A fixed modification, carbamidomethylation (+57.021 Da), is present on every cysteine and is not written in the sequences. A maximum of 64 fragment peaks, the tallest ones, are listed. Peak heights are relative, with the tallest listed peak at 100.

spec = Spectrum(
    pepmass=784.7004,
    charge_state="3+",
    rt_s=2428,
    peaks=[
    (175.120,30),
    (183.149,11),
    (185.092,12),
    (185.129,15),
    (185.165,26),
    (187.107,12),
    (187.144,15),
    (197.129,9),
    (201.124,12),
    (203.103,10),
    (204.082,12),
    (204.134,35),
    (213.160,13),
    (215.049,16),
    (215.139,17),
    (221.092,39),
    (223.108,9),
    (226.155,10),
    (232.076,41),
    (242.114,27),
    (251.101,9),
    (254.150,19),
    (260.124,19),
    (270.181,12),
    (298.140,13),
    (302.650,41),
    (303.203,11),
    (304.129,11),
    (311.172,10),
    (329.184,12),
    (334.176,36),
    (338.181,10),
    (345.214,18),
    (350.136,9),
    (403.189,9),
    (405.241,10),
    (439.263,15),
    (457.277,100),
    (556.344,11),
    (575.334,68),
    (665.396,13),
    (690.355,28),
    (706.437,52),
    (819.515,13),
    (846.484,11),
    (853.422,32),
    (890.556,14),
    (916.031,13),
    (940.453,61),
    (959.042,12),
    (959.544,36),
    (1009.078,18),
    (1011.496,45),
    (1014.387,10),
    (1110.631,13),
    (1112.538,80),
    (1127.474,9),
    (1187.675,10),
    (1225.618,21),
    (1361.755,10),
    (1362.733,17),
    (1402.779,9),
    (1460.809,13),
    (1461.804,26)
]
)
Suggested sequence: ACYSSTSEQLITASYDGLMVR - confident
Molecular formula: C99H158N26O36S2; Precursor mass error: +0.9 ppm; Explained intensity: 35%; Protein: Actin interacting protein 1 (EmuJ_000994400, A0A068YBR6); Precursor neutral mass: 2351.079 Da; Order not fixed by the main ion series: A1-C2, Y3-Q9, G17-V20
Fragment assignments: 175.120 y1; 575.334 y5; 690.355 y6; 853.422 y7; 940.453 y8; 1011.496 y9; 1112.538 y10; 1225.618 y11; 232.076 b2; 1014.387 b9; 1127.474 b10; 204.082 a2; 242.114 int TAS-H2O; 260.124 int TAS

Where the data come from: The biological source of the sample is Echinococcus multilocularis. The sample: material: metacestode vesicle tissue; method: nanoLC C18, Q Exactive, data-dependent label-free. The protein sample was treated with trypsin for digestion. Fragmentation used: HCD.